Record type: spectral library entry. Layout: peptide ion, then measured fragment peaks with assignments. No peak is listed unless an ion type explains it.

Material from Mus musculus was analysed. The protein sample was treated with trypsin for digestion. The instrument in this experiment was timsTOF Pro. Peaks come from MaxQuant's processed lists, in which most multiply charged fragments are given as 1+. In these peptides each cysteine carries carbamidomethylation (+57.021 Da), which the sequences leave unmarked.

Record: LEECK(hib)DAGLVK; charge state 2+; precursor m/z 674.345
243.130 2 b2
416.283 1 y4
479.754 1 y8-H2O^2+
487.323 3 y5
532.207 1 b4
602.351 4 y6
617.795 2 y10^2+
665.344 3 p-H2O^2+
816.481 3 y7
932.397 1 b7
976.500 1 y8
1105.565 9 y9
1216.589 2 y10-H2O
1347.682 100 p
Probability correct: 0.90

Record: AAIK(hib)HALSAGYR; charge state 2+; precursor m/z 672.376
470.297 1 b4
553.273 2 y5
607.356 2 b5
666.355 3 y6
678.395 1 b6
737.393 5 y7
791.478 1 b7
874.453 8 y8
1088.588 5 y9
1201.670 3 y10
1343.744 100 p
Probability correct: 0.90

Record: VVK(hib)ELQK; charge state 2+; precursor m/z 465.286
413.278 2 b3
456.281 1 p-H2O^2+
457.263 5 internal-K(hib)EL
499.282 1 y4-H2O
517.295 10 y4
655.401 3 b5
714.405 2 y5-NH3
731.429 100 y5
783.470 1 b6
830.498 21 y6
929.564 76 p
Probability correct: 0.90